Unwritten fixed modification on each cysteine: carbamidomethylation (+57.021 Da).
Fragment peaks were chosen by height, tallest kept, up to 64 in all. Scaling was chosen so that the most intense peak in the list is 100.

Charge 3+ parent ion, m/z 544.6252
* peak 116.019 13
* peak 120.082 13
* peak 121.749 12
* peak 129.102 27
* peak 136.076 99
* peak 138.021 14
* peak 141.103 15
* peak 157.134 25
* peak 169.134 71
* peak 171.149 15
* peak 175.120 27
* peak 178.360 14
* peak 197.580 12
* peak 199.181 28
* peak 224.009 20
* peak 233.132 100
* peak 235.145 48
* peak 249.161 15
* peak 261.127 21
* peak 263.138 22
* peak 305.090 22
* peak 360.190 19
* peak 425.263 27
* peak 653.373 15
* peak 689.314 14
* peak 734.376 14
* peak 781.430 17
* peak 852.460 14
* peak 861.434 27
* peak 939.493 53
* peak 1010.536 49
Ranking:
1) M(ox)IYVVASAQDLHLR, 0.99
Modifications: oxidation on M1
Calculated monoisotopic mass: 1630.8501 Da
Precursor mass error: +2.2 ppm
Bond coverage: 8 of 13
Precursor neutral mass: 1630.854 Da
Order taken from the database: M1-I2, Y3-V5, D10-L11, H12-L13
Marked peaks:
y1 175.12
y3 425.26
y5 653.37
y6 781.43
y7 852.46
y8 939.49
y9 1010.54
b2 261.13
b3-CH4SO 360.19
a2 233.13
internal-YV-CO 235.15
internal-YV 263.14
immonium Y 136.08

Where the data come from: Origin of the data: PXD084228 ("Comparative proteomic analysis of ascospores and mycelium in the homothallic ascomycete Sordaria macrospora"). Source organism: Sordaria macrospora. Sample conditions: genotype: wild type; medium: SWG medium. The peptides result from digestion with trypsin. Recorded with HCD fragmentation (instrument: Q Exactive HF).